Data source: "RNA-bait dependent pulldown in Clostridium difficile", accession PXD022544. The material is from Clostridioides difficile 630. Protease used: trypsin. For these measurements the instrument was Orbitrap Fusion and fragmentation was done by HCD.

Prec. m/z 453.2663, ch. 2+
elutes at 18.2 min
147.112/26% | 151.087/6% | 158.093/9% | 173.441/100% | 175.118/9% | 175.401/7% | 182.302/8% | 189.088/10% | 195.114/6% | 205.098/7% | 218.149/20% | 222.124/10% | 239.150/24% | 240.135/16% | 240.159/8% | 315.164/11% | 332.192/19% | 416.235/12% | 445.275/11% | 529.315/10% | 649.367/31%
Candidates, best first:
#1 QKGFINAK [very strong]
Modifications: none
Mass error: +5.5 ppm
Explained intensity: 49%
Bond coverage: 5 of 7
Source protein: 2-hydroxyacyl-CoA dehydratase (CD630_17490, Q186V7)
Precursor neutral mass: 904.518 Da
Annotation: 147.112 -> y1 | 205.098 -> int(GF) | 218.149 -> y2 | 222.124 -> b4-H2O^2 | 239.150 -> b2-H2O | 240.135 -> b2-NH3 | 315.164 -> y3-NH3 | 332.192 -> y3 | 445.275 -> y4 | 649.367 -> y6